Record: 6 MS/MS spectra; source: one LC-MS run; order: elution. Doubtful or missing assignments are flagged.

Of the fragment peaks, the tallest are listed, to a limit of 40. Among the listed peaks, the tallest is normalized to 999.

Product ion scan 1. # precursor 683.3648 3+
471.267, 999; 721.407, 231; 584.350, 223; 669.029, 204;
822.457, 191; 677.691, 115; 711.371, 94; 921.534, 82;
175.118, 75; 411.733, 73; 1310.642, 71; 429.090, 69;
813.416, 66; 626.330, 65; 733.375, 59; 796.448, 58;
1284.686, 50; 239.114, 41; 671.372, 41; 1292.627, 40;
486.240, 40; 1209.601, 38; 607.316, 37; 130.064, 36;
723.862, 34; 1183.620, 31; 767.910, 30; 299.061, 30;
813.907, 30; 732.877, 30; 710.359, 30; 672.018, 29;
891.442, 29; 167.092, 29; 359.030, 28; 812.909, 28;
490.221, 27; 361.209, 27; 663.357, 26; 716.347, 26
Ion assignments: 175.118: y1, 471.267: y5, 584.350: y6, 721.407: y7, 361.209: y7(2+), 822.457: y8, 411.733: y8(2+), 921.534: y9, 1284.686: y12, 671.372: y13(2+), 796.448: y15(2+), 626.330: y18(3+), 732.877: b13(2+), 1209.601: b11-NH3, 1310.642: b12-NH3, 723.862: b13-H2O(2+), 677.691: p-NH3(3+), 239.114: internal-TH
ID: (carb)-KGNNHLGYSLVTHIPAGAR
Certainty: favoured, 75%
Other candidates: K(carb)GNNHLGYSLVTHIPAGAR (outside chance, 5%)

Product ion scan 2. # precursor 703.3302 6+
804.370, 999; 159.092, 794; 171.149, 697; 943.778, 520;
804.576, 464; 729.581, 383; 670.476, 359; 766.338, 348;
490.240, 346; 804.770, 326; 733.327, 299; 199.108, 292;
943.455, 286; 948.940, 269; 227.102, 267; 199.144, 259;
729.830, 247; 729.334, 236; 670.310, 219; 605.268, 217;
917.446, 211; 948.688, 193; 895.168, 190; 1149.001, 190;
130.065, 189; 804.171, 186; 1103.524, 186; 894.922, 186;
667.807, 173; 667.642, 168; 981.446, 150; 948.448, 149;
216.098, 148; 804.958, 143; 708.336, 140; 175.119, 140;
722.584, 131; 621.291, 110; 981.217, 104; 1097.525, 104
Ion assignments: 175.119: y1, 490.240: y3, 605.268: y4, 733.327: y5, 804.370: y6, 917.446: y7, 1103.524: y8, 1149.001: y18(2+), 766.338: y18(3+), 670.310: y33(6+), 199.144: b2, 171.149: a2, 199.108: internal-PE-CO, 216.098: internal-SQ, 227.102: internal-PE, 159.092: imm W, 670.476: y33(6+) 13C
ID: VVPESQC(cam)QTETKPLAIHPC(cam)GDKNC(cam)PAH(cam)WLAQDWER
Certainty: outside chance, 15%
Other candidates: VVPESQC(cam)QTETKPLAIHPC(cam)GDK(cam)NC(cam)PAHWLAQDWER (outside chance, 15%); VVPESQC(cam)QTETKPLAIHPC(cam)GD(cam)KNC(cam)PAHWLAQDWER (outside chance, 5%)

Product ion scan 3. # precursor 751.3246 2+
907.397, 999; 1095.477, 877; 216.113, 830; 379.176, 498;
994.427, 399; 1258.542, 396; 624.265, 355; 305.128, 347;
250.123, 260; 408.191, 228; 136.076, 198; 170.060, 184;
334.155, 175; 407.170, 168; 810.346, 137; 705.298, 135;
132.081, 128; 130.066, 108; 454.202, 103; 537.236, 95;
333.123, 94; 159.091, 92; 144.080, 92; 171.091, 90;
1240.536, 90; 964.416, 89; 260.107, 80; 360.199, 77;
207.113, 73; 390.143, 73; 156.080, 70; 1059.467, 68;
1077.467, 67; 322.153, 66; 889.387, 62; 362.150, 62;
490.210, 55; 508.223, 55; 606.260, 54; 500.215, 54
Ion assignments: none
ID: none found

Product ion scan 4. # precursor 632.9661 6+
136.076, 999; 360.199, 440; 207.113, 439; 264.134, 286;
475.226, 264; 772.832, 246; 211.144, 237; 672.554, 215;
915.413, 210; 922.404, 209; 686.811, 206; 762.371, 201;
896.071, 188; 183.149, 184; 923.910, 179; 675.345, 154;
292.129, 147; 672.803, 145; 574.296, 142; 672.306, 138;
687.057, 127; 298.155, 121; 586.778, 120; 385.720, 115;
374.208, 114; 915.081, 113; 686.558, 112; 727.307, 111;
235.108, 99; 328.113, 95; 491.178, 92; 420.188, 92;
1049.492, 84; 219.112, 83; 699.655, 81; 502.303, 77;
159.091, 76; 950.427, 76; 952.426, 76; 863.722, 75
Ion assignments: none
ID: none found

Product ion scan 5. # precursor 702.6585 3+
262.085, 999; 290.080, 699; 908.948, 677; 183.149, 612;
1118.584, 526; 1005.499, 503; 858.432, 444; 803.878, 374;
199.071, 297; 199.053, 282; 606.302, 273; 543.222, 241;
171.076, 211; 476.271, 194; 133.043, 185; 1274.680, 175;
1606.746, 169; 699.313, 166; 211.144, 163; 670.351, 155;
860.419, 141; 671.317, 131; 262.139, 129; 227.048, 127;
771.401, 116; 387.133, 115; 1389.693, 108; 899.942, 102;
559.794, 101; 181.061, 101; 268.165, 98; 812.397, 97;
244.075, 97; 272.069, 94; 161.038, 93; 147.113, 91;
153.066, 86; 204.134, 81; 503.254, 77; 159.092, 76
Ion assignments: 147.113: y1, 262.139: y2, 476.271: y4, 670.351: y5, 771.401: y6, 858.432: y7, 1005.499: y8, 503.254: y8(2+), 1118.584: y9, 559.794: y9(2+), 1274.680: y11, 1389.693: y12, 1606.746: y14, 803.878: y14(2+), 860.419: y15(2+), 908.948: y16(2+), 606.302: y16(3+), 290.080: b2, 387.133: b3, 899.942: y16-H2O(2+), 272.069: b2-H2O, 133.043: a1, 262.085: a2, 183.149: internal-PI-CO, 211.144: internal-PI, 268.165: internal-PIG, 543.222: internal-PIGC(cam)D
ID: C(cam)EPIGC(cam)DGVLFSTH(cam)TLDK
Certainty: favoured, 75%
Other candidates: none in contention

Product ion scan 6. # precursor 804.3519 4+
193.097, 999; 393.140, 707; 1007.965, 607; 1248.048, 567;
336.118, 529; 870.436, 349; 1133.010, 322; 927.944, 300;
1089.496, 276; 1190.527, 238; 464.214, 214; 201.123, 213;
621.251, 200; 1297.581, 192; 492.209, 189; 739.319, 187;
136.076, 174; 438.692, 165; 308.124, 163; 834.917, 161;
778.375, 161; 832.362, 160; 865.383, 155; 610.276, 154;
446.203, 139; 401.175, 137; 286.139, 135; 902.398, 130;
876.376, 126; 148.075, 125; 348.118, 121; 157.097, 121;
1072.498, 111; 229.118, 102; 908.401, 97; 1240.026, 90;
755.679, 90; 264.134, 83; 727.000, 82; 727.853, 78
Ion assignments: 610.276: y5, 739.319: y6, 876.376: y7, 438.692: y7(2+), 1072.498: y9, 727.853: y12(2+), 778.375: y13(2+), 834.917: y14(2+), 870.436: y15(2+), 927.944: y16(2+), 1007.965: y17(2+), 1089.496: y18(2+), 1133.010: y19(2+), 755.679: y19(3+), 1190.527: y20(2+), 1248.048: y21(2+), 832.362: y21(3+), 1297.581: y22(2+), 865.383: y22(3+), 908.401: y23(3+), 336.118: b2, 393.140: b3, 492.209: b4, 621.251: b5, 193.097: a1, 308.124: a2, 464.214: a4, 157.097: internal-GV, 201.123: internal-VE-CO, 229.118: internal-VE, 286.139: internal-GVE, 136.076: imm Y
ID: (cam)-YDGVEVDDSYC(cam)DALTRPEPVHEFC(cam)AGR
Certainty: favoured, 75%
Other candidates: none in contention

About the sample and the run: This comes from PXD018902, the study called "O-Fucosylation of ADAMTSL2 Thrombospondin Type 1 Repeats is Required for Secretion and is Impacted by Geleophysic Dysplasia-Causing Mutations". In terms of species, the sample is from Mus musculus. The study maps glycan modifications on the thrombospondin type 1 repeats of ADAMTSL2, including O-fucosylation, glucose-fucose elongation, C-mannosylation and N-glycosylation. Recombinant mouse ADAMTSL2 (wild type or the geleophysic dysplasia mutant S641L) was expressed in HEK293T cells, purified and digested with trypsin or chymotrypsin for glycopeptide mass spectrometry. Sample conditions: strain: HEK293T (expression host); material: purified recombinant ADAMTSL2-Myc-6xHis protein. Protein digestion was performed with trypsin. Data were collected with HCD fragmentation on Q Exactive.